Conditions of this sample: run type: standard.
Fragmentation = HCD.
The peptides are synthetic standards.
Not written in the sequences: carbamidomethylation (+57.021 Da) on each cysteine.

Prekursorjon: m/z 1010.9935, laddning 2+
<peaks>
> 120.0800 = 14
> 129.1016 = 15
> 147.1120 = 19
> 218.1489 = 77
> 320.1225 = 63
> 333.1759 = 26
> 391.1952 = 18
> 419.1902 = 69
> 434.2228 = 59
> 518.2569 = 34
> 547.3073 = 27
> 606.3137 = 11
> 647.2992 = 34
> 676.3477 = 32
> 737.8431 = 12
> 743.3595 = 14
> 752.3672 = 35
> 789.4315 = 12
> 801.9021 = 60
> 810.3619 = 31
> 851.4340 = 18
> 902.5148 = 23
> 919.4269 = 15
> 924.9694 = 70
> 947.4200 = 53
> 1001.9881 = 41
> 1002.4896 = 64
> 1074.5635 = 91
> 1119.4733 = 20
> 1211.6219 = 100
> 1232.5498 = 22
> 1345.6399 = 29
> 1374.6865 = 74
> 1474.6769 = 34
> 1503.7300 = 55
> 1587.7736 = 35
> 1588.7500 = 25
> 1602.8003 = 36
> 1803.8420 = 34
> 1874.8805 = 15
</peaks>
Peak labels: 147.1120: y1 +K, 218.1489: y2 +A, 333.1759: y3 +D, 434.2228: y4 +T, 547.3073: y5 +I, 676.3477: y6 +E, 789.4315: y7 +I, 902.5148: y8 +L, 1074.5635: y10 +GD, 1211.6219: y11 +H, 606.3137: y11++, 1374.6865: y12 +Y, 1503.7300: y13 +E, 752.3672: y13++, 1602.8003: y14 +V, 801.9021: y14++, 851.4340: y15++ +V, 924.9694: y16++ +F, 320.1225: b3 +GDF, 419.1902: b4 +V, 518.2569: b5 +V, 647.2992: b6 +E, 810.3619: b7 +Y, 947.4200: b8 +H, 1119.4733: b10 +GD, 1232.5498: b11 +L, 1345.6399: b12 +I, 1474.6769: b13 +E, 737.8431: b13++, 1587.7736: b14 +I, 1803.8420: b16 +TD, 1874.8805: b17 +A, 129.1016: y1-H2O, 743.3595: y13-H2O++, 391.1952: a4, 919.4269: a8, 1001.9881: p-H2O++, 1002.4896: p-NH3++, 120.0800: immonium F
First choice: GDFVVEYHGDLIEITDAK
Est. probability: 99%
Mods: none
Formula: C91H137N21O31
Monoisotopic mass: 2019.9789 Da
Intensity explained: 98%
Observed mass: 2019.972 Da
Residues the ladder does not order: G1-D2, G9-D10